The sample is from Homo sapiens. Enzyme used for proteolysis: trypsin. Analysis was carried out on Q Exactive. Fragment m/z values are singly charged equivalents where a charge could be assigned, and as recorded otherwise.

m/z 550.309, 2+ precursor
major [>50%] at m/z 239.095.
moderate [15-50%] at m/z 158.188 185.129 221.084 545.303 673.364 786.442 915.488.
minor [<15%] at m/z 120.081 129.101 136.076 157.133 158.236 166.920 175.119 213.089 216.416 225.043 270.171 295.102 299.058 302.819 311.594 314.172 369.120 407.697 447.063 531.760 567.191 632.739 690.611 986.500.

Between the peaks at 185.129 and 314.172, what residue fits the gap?
gap=129.043; residue=glutamate (E); residue mass=129.043

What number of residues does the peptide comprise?
Residues: 9.

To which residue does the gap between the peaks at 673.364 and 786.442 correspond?
Here the gap is 113.078, a match for leucine or isoleucine (L/I) with its residue mass of 113.084.

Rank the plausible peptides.
* LAELQEQLR - 0.99

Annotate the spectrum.
y6 (786.44), b2 (185.13), y7 (915.49), y5 (673.36), y4 (545.30), a2 (157.13), y1 (175.12), b3 (314.17)

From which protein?
Bromodomain-containing protein 2 (BRD2, P25440), residues 520 to 528.

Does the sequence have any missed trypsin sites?
There are none.

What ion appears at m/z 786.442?
m/z 786.442 is due to y6, that is, the last 6 residues (LQEQLR), charge 1+.

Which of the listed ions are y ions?
y1, y4, y5, y6 and y7.